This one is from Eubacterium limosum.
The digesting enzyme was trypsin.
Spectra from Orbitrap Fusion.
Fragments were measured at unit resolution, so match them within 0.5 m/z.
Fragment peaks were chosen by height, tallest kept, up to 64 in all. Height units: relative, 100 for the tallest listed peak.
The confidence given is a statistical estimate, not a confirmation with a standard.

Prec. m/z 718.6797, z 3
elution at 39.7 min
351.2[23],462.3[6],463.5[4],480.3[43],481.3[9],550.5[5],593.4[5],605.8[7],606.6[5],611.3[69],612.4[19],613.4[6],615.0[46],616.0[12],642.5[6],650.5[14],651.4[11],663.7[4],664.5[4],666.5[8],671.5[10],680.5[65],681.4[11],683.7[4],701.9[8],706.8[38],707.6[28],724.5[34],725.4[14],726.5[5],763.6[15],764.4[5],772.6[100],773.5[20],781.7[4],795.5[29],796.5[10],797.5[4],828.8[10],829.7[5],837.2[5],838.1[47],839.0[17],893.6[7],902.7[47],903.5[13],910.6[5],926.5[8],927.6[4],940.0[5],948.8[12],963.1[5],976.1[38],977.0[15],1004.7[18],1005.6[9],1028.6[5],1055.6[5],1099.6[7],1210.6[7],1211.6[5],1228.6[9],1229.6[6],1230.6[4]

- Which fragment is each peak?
  351.2 -> y3 +FGK; 480.3 -> y4 +E; 611.3 -> y5 +M; 724.5 -> y6 +L; 795.5 -> y7 +A; 926.5 -> y8 +M; 1055.6 -> y9 +E; 1028.6 -> b9; 1099.6 -> b10 +A; 1228.6 -> b11 +E; 615.0 -> b11²⁺; 680.5 -> b12²⁺ +M; 772.6 -> b14²⁺ +AL; 838.1 -> b15²⁺ +M; 902.7 -> b16²⁺ +E; 976.1 -> b17²⁺ +F; 1004.7 -> b18²⁺ +G; 462.3 -> y4-H2O; 593.4 -> y5-H2O; 1210.6 -> b11-H2O; 671.5 -> b12-H2O²⁺; 706.8 -> b13-H2O²⁺; 763.6 -> b14-H2O²⁺; 481.3 -> y4 iso1; 612.4 -> y5 iso1; 725.4 -> y6 iso1; 796.5 -> y7 iso1; 927.6 -> y8 iso1; 1211.6 -> b11-H2O iso1; 1229.6 -> b11 iso1

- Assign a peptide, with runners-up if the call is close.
  ETYALAHELAEMALMEFGK
Estimated probability: 99%